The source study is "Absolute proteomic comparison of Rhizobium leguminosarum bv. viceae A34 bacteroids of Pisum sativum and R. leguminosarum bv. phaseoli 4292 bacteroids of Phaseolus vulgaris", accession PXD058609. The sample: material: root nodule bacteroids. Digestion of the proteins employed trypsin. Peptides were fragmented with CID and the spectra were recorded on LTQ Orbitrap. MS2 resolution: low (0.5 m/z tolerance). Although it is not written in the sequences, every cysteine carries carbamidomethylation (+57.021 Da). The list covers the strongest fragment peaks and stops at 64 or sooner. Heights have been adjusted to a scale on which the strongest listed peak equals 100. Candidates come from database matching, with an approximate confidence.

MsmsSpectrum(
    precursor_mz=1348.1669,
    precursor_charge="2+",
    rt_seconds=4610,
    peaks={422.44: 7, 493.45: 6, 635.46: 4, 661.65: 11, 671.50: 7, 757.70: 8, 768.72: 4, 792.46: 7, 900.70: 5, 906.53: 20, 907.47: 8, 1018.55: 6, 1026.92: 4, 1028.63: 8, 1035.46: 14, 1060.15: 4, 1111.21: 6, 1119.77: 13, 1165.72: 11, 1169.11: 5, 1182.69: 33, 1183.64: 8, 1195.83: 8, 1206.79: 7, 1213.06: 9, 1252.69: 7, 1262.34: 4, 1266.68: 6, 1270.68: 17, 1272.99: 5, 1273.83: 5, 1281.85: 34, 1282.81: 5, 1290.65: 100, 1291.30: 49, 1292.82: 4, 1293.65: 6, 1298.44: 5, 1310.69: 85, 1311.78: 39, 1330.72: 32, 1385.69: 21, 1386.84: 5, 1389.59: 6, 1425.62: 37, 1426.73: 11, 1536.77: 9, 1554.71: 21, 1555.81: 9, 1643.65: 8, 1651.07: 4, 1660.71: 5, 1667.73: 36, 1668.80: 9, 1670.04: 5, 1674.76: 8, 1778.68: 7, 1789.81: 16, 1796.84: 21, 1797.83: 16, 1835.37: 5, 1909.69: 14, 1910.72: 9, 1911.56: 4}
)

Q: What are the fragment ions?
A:
792.46	y7
906.53	y8
1035.46	y9
1182.69	y10
1310.69	y11
1425.62	y12
1554.71	y13
1667.73	y14
1796.84	y15
1909.69	y16
1119.77	y19++
1169.11	y20++
1213.06	y21++
1262.34	y22++
1290.65	y23++
1028.63	b10
1270.68	b12
1385.69	b13
1660.71	b15
1789.81	b16
1018.55	y9-NH3
1292.82	y11-H2O
1293.65	y11-NH3
1536.77	y13-H2O
1778.68	y15-H2O
1281.85	y23-H2O++
1252.69	b12-H2O
1643.65	b15-NH3
907.47	y8 isotope
1183.64	y10 isotope
1311.78	y11 isotope
1386.84	b13 isotope
1426.73	y12 isotope
1555.81	y13 isotope
1668.80	y14 isotope
1797.83	y15 isotope
1910.72	y16 isotope

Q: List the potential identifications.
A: DGVSVAKEIELEDKFENMGAQMVR - 99%